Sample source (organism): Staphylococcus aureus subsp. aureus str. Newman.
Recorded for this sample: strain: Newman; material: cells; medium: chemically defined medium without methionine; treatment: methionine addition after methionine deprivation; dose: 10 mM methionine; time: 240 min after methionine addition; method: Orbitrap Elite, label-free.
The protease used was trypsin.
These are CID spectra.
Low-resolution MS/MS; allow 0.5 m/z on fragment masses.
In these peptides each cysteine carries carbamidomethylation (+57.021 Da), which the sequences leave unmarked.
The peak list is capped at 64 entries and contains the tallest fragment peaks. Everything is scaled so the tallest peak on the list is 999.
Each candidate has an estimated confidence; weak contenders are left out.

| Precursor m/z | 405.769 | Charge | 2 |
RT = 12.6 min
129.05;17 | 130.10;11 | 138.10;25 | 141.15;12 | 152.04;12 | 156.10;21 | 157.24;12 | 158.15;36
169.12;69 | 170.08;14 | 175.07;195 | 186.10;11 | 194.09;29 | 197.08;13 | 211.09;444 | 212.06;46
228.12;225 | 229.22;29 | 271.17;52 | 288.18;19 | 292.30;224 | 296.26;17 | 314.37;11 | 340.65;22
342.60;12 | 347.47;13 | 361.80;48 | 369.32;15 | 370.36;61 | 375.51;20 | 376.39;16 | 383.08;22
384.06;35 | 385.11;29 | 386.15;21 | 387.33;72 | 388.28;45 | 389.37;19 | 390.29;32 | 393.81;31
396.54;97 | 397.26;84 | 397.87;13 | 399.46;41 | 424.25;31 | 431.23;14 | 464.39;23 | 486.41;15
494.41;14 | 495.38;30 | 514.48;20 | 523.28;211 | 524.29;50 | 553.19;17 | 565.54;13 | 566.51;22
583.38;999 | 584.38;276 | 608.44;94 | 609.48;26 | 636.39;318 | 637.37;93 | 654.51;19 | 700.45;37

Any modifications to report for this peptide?
No, none to report.

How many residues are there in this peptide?
Peptide length = 7 residues.

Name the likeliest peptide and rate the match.
ARPVVIR
Assignment confidence: 99%

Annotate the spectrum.
175.07 is y1, 387.33 is y3, 583.38 is y5, 292.30 is y5^2+, 228.12 is b2, 424.25 is b4, 523.28 is b5, 636.39 is b6, 158.15 is y1-NH3, 271.17 is y2-NH3, 211.09 is b2-NH3, 608.44 is a6, 396.54 is p-H2O^2+, 524.29 is b5 isotope, 584.38 is y5 isotope, 637.37 is b6 isotope

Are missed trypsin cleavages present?
No.

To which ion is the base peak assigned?
Identity of m/z 583.38: y5 - the last 5 residues (PVVIR), charge 1+.